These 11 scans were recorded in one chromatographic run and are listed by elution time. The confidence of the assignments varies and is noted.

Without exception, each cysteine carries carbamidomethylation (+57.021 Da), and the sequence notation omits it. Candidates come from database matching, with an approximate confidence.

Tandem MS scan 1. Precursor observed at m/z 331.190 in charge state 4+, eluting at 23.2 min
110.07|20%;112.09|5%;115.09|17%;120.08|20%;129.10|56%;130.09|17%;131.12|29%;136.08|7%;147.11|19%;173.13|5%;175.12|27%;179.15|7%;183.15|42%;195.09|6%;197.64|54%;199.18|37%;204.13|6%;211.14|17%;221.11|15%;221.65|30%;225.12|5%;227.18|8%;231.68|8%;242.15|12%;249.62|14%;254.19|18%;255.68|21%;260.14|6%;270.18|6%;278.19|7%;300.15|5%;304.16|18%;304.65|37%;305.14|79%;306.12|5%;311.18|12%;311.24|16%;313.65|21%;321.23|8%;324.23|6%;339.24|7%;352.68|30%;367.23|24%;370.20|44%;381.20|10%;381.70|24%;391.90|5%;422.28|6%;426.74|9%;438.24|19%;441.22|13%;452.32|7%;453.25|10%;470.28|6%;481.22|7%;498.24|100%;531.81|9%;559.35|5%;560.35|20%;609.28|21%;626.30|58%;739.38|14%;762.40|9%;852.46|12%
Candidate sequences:
1. MKPILLQGHER [0.99]
Modified residues: none
Molecular formula: C58H100N18O15S
Theoretical neutral mass: 1320.7336 Da
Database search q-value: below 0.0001
Fragment assignments:
ion	m/z
imm. H	110.07
imm. R-NH3	112.09
y1	175.12
PI-CO internal	183.15
GH internal	195.09
IL-CO internal	199.18
PI internal	211.14
y3++	221.11
IL internal	227.18
LQ internal	242.15
y4++	249.62
b2	260.14
y2	304.16
y5-H2O++	304.65
y5-NH3++	305.14
y5++	313.65
PIL internal	324.23
KPI internal	339.24
y6++	370.20
y7++	426.74
y3	441.22
KPIL internal	452.32
b4-NH3	453.25
b4	470.28
y4-NH3	481.22
y4	498.24
y9++	531.81
y5-NH3	609.28
y5	626.30
y6	739.38
y7	852.46

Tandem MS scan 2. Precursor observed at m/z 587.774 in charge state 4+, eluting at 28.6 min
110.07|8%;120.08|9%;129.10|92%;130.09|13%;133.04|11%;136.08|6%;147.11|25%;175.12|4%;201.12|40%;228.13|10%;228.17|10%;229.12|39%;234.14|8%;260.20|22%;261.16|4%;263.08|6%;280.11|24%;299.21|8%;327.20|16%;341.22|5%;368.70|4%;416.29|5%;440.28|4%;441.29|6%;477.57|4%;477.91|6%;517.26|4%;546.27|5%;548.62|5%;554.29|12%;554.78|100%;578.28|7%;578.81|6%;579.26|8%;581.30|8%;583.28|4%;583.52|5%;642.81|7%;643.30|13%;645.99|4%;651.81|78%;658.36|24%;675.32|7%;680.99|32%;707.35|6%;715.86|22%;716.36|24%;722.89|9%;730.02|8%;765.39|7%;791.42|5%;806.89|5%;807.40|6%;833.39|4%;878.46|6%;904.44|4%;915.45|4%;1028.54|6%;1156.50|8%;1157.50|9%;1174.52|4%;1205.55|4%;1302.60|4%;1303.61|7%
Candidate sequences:
1. CFSEENHEPLRTQCALAASK [0.90]
Modified residues: only the fixed ones
Molecular formula: C97H154N30O34S2
Theoretical neutral mass: 2347.0685 Da
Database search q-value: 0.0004
Fragment assignments:
ion	m/z
imm. H	110.07
imm. F	120.08
y1-H2O	129.10
y1-NH3	130.09
a1	133.04
y1	147.11
y2	234.14
a2	280.11
ALAA internal	327.20
parent-H2O++++	583.28
parent-NH3++++	583.52
y12++	658.36
y18+++	680.99
y13++	722.89
y19+++	730.02
y14++	791.42
y16-NH3++	904.44

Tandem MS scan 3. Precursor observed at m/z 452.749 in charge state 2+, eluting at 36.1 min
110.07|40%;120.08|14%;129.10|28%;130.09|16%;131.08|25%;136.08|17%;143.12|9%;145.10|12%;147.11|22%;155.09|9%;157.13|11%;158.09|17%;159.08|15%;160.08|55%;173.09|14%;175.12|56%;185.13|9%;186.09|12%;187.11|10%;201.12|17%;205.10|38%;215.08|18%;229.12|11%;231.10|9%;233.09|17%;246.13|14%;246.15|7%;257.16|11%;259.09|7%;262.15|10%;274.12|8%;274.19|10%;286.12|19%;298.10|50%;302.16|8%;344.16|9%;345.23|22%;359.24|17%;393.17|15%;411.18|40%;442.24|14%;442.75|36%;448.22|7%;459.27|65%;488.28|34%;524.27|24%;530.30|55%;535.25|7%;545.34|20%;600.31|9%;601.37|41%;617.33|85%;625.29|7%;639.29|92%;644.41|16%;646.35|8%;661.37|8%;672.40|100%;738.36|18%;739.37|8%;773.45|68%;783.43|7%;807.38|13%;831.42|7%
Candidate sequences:
1. MTALELAR [0.99]
Modified residues: none
Molecular formula: C38H69N11O12S
Theoretical neutral mass: 903.4848 Da
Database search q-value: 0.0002
Fragment assignments:
ion	m/z
y1-NH3	158.09
y1	175.12
a2	205.10
b2-H2O	215.08
b2	233.09
y2	246.15
b3-H2O	286.12
y3	359.24
y4	488.28
y5	601.37
y6	672.40
y7	773.45
Looks chimeric with: HCILDVSANAVR, 3+, precursor 452.23. Ions: y2 274.19, b2 298.10, y3 345.23, b3 411.18, y4 459.27, b4 524.27, y5 530.30, y6 617.33, b5 639.29, b6 738.36

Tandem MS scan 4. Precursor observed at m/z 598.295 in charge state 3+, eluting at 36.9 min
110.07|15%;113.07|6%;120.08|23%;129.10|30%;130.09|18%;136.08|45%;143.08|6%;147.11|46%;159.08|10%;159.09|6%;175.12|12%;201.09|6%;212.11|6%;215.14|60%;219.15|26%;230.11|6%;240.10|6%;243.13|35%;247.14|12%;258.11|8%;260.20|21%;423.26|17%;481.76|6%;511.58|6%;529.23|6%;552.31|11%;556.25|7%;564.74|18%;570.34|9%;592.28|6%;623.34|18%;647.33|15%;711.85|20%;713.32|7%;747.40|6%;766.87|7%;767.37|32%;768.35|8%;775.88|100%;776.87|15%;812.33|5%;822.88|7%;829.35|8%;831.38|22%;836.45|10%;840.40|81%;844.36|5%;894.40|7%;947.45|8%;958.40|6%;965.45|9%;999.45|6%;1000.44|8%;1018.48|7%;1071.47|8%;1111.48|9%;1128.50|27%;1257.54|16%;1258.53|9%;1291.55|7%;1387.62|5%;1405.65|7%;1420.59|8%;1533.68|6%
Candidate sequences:
1. IEQEARDDNVAEYLK [0.99]
Modified residues: none
Molecular formula: C76H121N21O29
Theoretical neutral mass: 1791.8639 Da
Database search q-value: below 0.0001
Fragment assignments:
ion	m/z
y1-H2O	129.10
y1-NH3	130.09
imm. Y	136.08
y1	147.11
EA internal	201.09
a2	215.14
EQ-CO internal	230.11
EQ-H2O internal	240.10
b2	243.13
EQ internal	258.11
y2	260.20
y3	423.26
y4	552.31
y5	623.34
y11++	647.33
y12++	711.85
y13-H2O++	766.87
y13-NH3++	767.37
y13++	775.88
y7	836.45
y14++	840.40
b9	1071.47
y12-NH3	1405.65
b13	1533.68

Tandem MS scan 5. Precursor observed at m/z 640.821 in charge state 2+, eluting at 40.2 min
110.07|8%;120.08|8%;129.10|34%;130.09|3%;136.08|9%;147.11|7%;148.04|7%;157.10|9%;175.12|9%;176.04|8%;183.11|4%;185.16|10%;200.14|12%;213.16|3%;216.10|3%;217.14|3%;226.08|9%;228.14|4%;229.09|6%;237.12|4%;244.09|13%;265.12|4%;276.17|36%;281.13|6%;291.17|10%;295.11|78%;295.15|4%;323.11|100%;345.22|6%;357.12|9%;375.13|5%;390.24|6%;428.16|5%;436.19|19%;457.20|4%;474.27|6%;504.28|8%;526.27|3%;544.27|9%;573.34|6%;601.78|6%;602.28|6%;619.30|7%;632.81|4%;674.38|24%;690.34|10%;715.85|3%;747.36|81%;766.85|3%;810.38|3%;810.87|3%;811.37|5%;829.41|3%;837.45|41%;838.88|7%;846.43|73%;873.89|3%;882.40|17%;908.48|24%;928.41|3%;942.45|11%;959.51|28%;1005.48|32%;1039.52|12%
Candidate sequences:
1. (pyro)-QRGFVVGYDTR [0.60]
2. anything else [0.40]
Fragment assignments:
ion	m/z
imm. F	120.08
imm. Y	136.08
y1	175.12
y2	276.17
b9	1005.48

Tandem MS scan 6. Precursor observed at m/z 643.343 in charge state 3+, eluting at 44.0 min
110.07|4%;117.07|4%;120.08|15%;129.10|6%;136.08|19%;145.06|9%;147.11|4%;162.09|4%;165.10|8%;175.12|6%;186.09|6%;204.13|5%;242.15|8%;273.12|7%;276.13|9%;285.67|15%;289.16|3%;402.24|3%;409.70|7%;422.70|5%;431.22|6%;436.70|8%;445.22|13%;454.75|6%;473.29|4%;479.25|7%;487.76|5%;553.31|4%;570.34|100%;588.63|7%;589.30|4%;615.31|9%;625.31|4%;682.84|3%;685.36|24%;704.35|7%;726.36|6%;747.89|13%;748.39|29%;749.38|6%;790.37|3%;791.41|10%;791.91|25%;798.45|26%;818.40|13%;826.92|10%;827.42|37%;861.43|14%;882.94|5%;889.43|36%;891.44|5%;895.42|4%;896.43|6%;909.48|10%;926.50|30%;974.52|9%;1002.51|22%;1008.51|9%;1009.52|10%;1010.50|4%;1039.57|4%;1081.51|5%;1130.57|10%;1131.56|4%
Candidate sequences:
1. YNRNGVNALQLDPALNR [0.99]
Modified residues: none
Molecular formula: C82H134N28O26
Theoretical neutral mass: 1927.0024 Da
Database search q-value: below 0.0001
Fragment assignments:
ion	m/z
imm. Y	136.08
y1	175.12
NA internal	186.09
LQ internal	242.15
y5++	285.67
y2	289.16
y3	402.24
b7++	409.70
b8-NH3++	436.70
b8++	445.22
y8-H2O++	454.75
y4	473.29
y5-NH3	553.31
y5	570.34
y6	685.36
b6	704.35
y7	798.45
b7	818.40
a8	861.43
b8	889.43
y8-NH3	909.48
y8	926.50
a9	974.52
b9	1002.51
b10	1130.57

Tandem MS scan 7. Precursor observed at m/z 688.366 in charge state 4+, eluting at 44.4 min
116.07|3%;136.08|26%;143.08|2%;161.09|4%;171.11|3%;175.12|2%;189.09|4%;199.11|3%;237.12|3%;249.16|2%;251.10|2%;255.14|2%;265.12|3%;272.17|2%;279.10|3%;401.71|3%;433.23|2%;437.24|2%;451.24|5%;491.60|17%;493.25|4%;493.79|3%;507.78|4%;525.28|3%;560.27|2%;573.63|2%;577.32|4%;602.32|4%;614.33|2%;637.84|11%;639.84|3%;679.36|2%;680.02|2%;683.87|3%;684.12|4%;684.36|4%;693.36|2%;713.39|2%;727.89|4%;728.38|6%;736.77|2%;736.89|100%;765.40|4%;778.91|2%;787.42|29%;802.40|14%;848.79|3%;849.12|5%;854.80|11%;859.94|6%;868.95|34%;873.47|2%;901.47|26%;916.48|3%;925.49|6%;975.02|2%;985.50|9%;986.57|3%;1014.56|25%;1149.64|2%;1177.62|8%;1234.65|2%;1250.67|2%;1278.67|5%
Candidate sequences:
1. STSQRIEVLYTPTAMIRPEPAHPR [0.99]
Modified residues: none
Molecular formula: C120H196N36O36S
Theoretical neutral mass: 2749.4334 Da
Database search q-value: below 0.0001
Organism: Mus musculus
Fragment assignments:
ion	m/z
imm. Y	136.08
a2	161.09
TP-CO internal	171.11
y1	175.12
b2	189.09
TP internal	199.11
YT-CO internal	237.12
y2-NH3	255.14
YT internal	265.12
y2	272.17
b7++	401.71
b8++	451.24
y13+++	491.60
b9++	507.78
y14+++	525.28
b5	560.27
y5	577.32
y10++	602.32
y11++	637.84
b11++	639.84
b12-H2O++	679.36
y18+++	693.36
y13-H2O++	727.89
y13-NH3++	728.38
y13++	736.89
b14-H2O++	765.40
y14-NH3++	778.91
y14++	787.42
b7	802.40
y22+++	854.80
y15-H2O++	859.94
y15++	868.95
b8	901.47
y16-H2O++	916.48
y16++	925.49
y17++	975.02
b9	1014.56
b10	1177.62
a11	1250.67
b11	1278.67

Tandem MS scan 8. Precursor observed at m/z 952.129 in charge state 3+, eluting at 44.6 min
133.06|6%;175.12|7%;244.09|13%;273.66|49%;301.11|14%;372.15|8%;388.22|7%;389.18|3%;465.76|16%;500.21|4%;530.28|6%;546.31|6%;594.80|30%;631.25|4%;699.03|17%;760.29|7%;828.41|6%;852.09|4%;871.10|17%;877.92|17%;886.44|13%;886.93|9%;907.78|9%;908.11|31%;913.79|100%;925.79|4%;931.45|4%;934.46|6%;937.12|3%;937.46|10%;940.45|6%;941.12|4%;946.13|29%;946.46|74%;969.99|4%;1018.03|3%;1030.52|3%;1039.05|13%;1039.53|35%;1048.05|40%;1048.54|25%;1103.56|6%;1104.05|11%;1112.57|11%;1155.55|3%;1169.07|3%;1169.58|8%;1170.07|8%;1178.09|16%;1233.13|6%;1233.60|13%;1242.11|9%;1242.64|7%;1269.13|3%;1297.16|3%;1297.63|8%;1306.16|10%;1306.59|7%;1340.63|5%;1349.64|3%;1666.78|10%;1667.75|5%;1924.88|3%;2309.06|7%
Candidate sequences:
1. DQGAQMEPLLPTRNDEEAVVDRGGTR [0.90]
Modified residues: none
Molecular formula: C116H192N38O44S
Theoretical neutral mass: 2853.3675 Da
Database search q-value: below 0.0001
Fragment assignments:
ion	m/z
y1	175.12
b2	244.09
y5++	273.66
b3	301.11
b4	372.15
y9++	465.76
b5	500.21
y10++	530.28
y5	546.31
y11++	594.80
b6	631.25
b7	760.29
y23+++	852.09
y24+++	871.10
y16-NH3++	877.92
y16++	886.44
y25+++	913.79
y17-NH3++	934.46
parent-H2O+++	946.13
parent-NH3+++	946.46
y19-H2O++	1039.05
y19-NH3++	1039.53
y19++	1048.05
y20-H2O++	1103.56
y20-NH3++	1104.05
y20++	1112.57
y21-H2O++	1169.07
y21-NH3++	1169.58
y21++	1178.09
y22-H2O++	1233.13
y22-NH3++	1233.60
y22++	1242.11
y23-NH3++	1269.13
y24-H2O++	1297.16
y24-NH3++	1297.63
y24++	1306.16
b25++	1340.63
b15	1666.78
b17	1924.88
b21	2309.06

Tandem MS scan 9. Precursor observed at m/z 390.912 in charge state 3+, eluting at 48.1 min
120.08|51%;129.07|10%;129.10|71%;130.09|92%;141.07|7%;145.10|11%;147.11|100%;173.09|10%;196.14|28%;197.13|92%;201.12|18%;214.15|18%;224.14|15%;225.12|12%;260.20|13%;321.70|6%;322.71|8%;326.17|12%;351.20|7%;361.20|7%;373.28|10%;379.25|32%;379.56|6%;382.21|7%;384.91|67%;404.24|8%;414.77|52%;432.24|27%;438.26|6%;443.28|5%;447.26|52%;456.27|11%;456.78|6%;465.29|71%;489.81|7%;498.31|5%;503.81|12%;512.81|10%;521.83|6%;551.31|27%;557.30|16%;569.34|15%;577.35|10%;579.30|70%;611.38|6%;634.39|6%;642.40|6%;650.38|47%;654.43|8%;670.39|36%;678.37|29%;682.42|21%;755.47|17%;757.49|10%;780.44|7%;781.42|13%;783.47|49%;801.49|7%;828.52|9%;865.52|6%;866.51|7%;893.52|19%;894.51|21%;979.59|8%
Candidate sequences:
1. QLTALRDLIK [0.99]
Modified residues: none
Molecular formula: C52H95N15O15
Theoretical neutral mass: 1169.7132 Da
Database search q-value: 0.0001
Fragment assignments:
ion	m/z
y1-H2O	129.10
y1-NH3	130.09
TA-CO internal	145.10
y1	147.11
TA internal	173.09
a2	214.15
b2-H2O	224.14
b2-NH3	225.12
y2	260.20
y5++	322.71
b3-NH3	326.17
y3	373.28
y6++	379.25
parent-H2O+++	384.91
y7++	414.77
b8-H2O++	447.26
b8++	456.27
y8-NH3++	456.78
y8++	465.29
LRDL internal	498.31
b9-H2O++	503.81
b9++	512.81
y9++	521.83
y6	757.49
b7-H2O	780.44
b7-NH3	781.42
y7	828.52
b8-H2O	893.52
b8-NH3	894.51

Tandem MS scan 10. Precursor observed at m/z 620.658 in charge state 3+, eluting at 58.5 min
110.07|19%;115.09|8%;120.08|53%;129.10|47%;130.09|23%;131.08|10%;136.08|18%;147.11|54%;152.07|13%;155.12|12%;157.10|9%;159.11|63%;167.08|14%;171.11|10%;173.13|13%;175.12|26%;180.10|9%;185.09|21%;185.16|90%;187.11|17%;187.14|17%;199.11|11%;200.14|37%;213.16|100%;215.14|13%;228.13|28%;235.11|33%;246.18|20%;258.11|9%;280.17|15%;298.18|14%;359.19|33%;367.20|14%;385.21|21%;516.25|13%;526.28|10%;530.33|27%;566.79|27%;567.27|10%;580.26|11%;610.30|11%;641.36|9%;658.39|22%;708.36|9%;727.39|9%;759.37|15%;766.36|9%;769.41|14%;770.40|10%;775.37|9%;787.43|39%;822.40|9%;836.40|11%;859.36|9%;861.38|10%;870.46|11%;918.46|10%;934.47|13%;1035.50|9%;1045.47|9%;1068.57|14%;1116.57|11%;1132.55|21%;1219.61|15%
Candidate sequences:
1. VLMPSLSPTM(ox)EQGNIVK [0.99]
Modified residues: oxidation on M10
Molecular formula: C80H138N20O26S2
Theoretical neutral mass: 1858.9533 Da
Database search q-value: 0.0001
Organism: Mus musculus
Fragment assignments:
ion	m/z
y1-H2O	129.10
y1-NH3	130.09
y1	147.11
PS-CO internal	157.10
PS-H2O internal	167.08
PT-CO internal	171.11
PS internal	185.09
a2	185.16
PT internal	199.11
NI-CO internal	200.14
b2	213.16
NI internal	228.13
y2	246.18
PSL-H2O internal	280.17
PSL internal	298.18
y7-H2O++	385.21
y5	530.33
y10++	566.79
y11++	610.30
b6	641.36
y6	658.39
y7-H2O	769.41
y7-NH3	770.40
y7	787.43
y8	934.47
y9	1035.50
y10-CH4SO	1068.57
y10	1132.55
y11	1219.61

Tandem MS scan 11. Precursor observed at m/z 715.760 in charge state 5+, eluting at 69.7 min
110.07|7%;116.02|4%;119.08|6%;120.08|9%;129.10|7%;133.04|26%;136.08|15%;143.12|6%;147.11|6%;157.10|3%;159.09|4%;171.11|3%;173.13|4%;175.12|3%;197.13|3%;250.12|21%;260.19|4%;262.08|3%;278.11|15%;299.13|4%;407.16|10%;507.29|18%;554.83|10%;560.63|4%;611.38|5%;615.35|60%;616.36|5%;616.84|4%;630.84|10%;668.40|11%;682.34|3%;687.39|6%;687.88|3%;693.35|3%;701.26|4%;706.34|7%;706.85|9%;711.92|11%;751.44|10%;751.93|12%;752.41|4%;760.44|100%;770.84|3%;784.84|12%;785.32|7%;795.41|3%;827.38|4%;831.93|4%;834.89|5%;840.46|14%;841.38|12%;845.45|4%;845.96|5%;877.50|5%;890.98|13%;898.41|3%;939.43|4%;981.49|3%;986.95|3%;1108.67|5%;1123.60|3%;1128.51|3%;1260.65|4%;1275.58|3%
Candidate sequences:
1. NYEFM(ox)WNPHLGYILTCPSNLGTGLRAGVHIK [0.90]
Modified residues: oxidation on M5
Molecular formula: C162H244N44O44S2
Theoretical neutral mass: 3573.7649 Da
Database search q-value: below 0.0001
Organism: Mus musculus
Fragment assignments:
ion	m/z
imm. H	110.07
imm. F	120.08
y1-H2O	129.10
imm. C(cam)	133.04
imm. Y	136.08
LG-CO internal	143.12
y1	147.11
GV internal	157.10
imm. W	159.09
LG internal	171.11
a2	250.12
y2	260.19
TC internal	262.08
b2	278.11
b3	407.16
y15+++	507.29
y11++	554.83
y16+++	560.63
y12++	611.38
y13++	668.40
b5	701.26
y14++	711.92
y15-H2O++	751.44
y15-NH3++	751.93
y15++	760.44
b12++	784.84
y16-NH3++	831.93
y16++	840.46
b13++	841.38
y17++	890.98
b15-H2O++	939.43
y11	1108.67

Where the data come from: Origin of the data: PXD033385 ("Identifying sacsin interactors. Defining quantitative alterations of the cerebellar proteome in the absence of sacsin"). Species in the dataset: Homo sapiens and Mus musculus. Conditions of this sample: strain: C57BL/6; material: cerebellum; genotype: wild type; extract: whole tissue lysate (8 M urea); method: Orbitrap Exploris 480. The peptides come from proteins digested with trypsin. Fragmentation was carried out by HCD.